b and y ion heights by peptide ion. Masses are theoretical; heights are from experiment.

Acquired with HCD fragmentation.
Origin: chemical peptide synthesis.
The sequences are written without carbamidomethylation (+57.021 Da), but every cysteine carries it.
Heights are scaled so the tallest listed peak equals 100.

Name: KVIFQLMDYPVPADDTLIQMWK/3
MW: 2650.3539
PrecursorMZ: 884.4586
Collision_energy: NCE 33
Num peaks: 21
147.11 15 y1
333.19 21 y2
341.25 9 b3
464.23 19 y3
592.29 29 y4
616.38 12 b5
618.33 6 b10++
659.33 43 y11++
705.38 29 y5
729.47 12 b6
818.46 13 y6
860.51 18 b7
919.51 15 y7
975.53 74 b8
1034.53 13 y8
1138.60 84 b9
1149.56 28 y9
1220.60 23 y10
1235.65 9 b10
1317.65 100 y11
1334.72 20 b11

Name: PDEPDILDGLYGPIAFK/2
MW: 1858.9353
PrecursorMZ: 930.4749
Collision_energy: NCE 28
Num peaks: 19
147.11 36 y1
213.09 45 b2
294.18 45 y2
342.13 94 b3
365.22 45 y3
554.21 16 b5
575.36 22 y5
632.38 83 y6
667.29 32 b6
780.38 20 b7
795.44 62 y7
895.40 34 b8
952.43 15 b9
965.55 100 y9
1065.51 20 b10
1080.57 64 y10
1193.66 30 y11
1228.57 24 b11
1285.59 35 b12

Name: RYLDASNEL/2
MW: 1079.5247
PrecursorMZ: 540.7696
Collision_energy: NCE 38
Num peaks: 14
132.10 22 y1
261.14 1 y2
274.64 1 b4++
310.16 1 b5++
320.17 7 b2
353.68 1 b6++
375.19 1 y3
433.26 16 b3
475.22 2 b8++
548.28 100 b4
619.32 39 b5
706.35 23 b6
820.39 44 b7
949.44 11 b8

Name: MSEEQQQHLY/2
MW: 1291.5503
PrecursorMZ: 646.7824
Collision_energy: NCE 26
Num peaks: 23
182.08 18 y1
219.08 62 b2
295.17 21 y2
348.12 30 b3
408.70 4 y6++
432.22 60 y3
473.22 5 y7++
477.16 36 b4
499.70 32 b8++
537.75 29 y8++
556.25 30 b9++
560.28 47 y4
581.26 41 y9++
605.22 25 b5
688.34 67 y5
733.28 15 b6
816.40 62 y6
861.34 11 b7
945.44 95 y7
998.40 20 b8
1074.49 83 y8
1111.48 7 b9
1161.52 100 y9

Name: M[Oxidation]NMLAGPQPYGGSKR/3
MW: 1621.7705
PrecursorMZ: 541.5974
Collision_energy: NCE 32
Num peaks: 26
175.12 6 y1
252.65 1 y5++
262.09 18 b2
303.21 1 y2
334.18 1 y6++
382.71 22 y7++
393.13 22 b3
447.27 3 y4
495.26 7 y9++
504.29 23 y5
506.21 6 b4
523.77 14 y10++
559.29 13 y11++
577.25 6 b5
615.83 7 y12++
634.27 15 b6
667.35 16 y6
681.35 3 y13++
731.32 2 b7
738.37 2 y14++
764.40 100 y7
859.38 3 b8
892.46 3 y8
989.52 2 y9
1046.54 3 y10
1117.57 2 y11

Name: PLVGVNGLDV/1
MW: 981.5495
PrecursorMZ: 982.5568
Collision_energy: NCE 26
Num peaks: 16
211.14 19 b2
233.11 2 y2
310.21 21 b3
346.20 1 y3
367.23 55 b4
403.22 2 y4
466.30 75 b5
517.26 16 y5
580.35 52 b6
616.33 10 y6
637.37 23 b7
673.35 37 y7
750.45 63 b8
772.42 40 y8
865.48 100 b9
885.50 5 y9